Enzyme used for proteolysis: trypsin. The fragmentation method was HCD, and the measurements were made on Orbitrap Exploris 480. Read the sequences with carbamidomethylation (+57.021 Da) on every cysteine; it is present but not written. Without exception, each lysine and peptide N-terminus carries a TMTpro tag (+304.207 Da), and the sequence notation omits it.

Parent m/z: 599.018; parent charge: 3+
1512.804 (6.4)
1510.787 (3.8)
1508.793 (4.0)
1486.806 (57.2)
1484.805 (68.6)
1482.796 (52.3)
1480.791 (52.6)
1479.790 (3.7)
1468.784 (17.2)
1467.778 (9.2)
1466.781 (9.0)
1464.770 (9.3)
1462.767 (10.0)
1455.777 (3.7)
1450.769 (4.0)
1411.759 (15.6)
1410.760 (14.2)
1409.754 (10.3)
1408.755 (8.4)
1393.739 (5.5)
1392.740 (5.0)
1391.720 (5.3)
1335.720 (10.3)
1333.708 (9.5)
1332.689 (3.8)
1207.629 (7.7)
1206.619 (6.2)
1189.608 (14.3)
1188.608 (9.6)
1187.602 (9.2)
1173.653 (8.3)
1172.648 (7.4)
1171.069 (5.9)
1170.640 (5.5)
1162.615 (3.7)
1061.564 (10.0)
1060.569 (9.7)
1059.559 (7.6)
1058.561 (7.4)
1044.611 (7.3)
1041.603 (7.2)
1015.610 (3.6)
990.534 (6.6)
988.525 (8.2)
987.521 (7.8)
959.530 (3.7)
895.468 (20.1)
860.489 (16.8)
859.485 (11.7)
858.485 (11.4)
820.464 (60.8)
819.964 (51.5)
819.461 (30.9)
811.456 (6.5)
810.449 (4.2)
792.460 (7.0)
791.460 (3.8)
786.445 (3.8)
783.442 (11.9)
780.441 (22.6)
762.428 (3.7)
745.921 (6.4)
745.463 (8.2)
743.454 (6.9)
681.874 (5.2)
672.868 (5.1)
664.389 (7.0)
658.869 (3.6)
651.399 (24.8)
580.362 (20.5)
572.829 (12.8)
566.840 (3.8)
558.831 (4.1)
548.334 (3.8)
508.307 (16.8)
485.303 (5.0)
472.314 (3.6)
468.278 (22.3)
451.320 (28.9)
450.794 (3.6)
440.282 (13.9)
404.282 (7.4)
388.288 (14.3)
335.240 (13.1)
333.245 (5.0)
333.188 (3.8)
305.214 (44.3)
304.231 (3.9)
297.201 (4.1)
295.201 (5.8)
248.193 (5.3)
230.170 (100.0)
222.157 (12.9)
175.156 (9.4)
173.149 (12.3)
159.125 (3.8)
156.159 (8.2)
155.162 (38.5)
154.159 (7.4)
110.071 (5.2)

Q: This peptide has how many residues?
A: Peptide length = 7 residues.

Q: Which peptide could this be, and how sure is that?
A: YKDEAEK
Posterior probability: 99%

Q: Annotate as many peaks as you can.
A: 305.214 [tag ion], 440.282 [a1], 450.794 [b2++], 451.320 [y1], 468.278 [b1], 508.307 [b3++], 572.829 [b4++], 580.362 [y2], 651.399 [y3], 664.389 [y6++], 672.868 [b6++], 762.428 [y4-H2O], 780.441 [y4], 895.468 [y5], 1015.610 [b3]